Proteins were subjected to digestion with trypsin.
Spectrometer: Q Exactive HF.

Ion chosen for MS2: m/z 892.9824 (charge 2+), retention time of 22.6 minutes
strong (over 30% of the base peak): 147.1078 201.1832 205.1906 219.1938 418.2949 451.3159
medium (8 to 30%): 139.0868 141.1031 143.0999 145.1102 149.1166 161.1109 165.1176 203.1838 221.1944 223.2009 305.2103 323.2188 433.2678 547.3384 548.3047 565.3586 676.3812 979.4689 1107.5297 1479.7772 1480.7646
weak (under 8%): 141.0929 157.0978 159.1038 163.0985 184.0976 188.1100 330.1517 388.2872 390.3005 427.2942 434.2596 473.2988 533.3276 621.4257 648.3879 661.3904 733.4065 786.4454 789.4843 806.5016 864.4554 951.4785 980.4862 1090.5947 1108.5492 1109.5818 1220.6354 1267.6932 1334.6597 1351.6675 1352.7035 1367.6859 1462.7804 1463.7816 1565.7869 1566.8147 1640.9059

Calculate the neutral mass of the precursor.
M = (m/z − 1.00728) × 2 = 1783.950 Da.

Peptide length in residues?
10 residues in total.

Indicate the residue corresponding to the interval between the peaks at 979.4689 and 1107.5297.
The gap is 128.0608, which matches glutamine (Q), residue mass 128.0586.

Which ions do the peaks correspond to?
whole tag = 305.21; a(1) = 390.30; b(1) = 418.29; y(1) = 451.32; b(2) = 547.34; y(2) = 565.36; a(3) = 648.39; b(3) = 676.38; b(4) = 733.41; y(4)-NH3 = 789.48; y(4) = 806.50; b(5) = 864.46; a(6) = 951.48; b(6) = 979.47; b(7) = 1107.53; y(7) = 1109.58; b(8) = 1220.64; b(9) = 1334.66; y(9) = 1367.69

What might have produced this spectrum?
1. [iTRAQ8plex]-IEEGMDQINK[iTRAQ8plex] (99%)

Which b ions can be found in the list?
b1, b2, b3, b4, b5, b6, b7, b8 and b9.

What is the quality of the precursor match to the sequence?
The theoretical value, m/z 892.9873, yields a relative error of -5.4 ppm.

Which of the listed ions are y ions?
y1, y2, y4, y7 and y9.

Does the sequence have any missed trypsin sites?
None.